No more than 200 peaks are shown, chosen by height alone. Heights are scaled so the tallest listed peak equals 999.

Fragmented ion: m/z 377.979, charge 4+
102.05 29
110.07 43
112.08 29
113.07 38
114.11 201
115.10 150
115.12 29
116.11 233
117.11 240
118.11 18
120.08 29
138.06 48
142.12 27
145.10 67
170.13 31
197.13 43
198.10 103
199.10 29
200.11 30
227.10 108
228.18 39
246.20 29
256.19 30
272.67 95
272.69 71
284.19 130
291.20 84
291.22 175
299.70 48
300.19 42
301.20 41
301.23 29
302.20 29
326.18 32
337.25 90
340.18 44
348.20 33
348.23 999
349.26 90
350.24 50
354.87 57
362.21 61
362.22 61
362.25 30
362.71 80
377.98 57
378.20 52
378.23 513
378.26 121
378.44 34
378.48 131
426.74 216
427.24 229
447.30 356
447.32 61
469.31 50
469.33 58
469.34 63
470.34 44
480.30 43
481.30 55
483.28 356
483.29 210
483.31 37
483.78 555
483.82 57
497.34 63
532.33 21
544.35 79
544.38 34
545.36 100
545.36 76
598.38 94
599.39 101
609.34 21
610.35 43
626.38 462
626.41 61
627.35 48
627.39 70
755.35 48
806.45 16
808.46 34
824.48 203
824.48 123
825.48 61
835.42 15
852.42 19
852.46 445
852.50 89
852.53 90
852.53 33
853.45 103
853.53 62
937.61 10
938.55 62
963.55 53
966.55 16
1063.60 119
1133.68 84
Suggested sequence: [iTRAQ4plex]-RPVEPELPVGK[iTRAQ4plex]
How sure: confident
Other candidates: none found
Chemical formula: C63[13C]6H117N17[15N]2O18 | Calculated monoisotopic mass: 1507.8966 Da | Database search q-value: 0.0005 | Precursor neutral mass: 1507.887 Da | Order not fixed by the main ion series: P2-E4
Annotated peaks: tag reporter at 114.11 | tag reporter at 115.10 | tag reporter at 115.12 | tag reporter at 116.11 | tag reporter at 117.11 | tag reporter isotope at 118.11 | y1 at 291.22 | b1 at 301.20 | internal PEL at 340.18 | y2 at 348.23 | b5(2+) at 362.22 | parent(4+) at 377.98 | b6(2+) at 426.74 | b6(2+) isotope at 427.24 | y3 at 447.30 | a3 at 469.34 | b3-17 at 480.30 | b7(2+) at 483.28 | y4 at 544.35 | b4-17 at 609.34 | b4 at 626.38 | b6 at 852.46

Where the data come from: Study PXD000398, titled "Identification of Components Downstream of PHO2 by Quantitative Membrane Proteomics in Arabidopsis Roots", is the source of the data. The specimen is from Arabidopsis thaliana. The study searched for proteins downstream of the ubiquitin-conjugating enzyme PHO2 in Arabidopsis roots. It used iTRAQ-labelled quantitative membrane proteomics, comparing wild type and the pho2 mutant under two phosphate growth conditions, with SCX-fractionated replicate sets. Recorded for this sample: material: root; fraction: SCX fraction 48. Protease for the digest: trypsin. The measurements were made on TripleTOF 5600.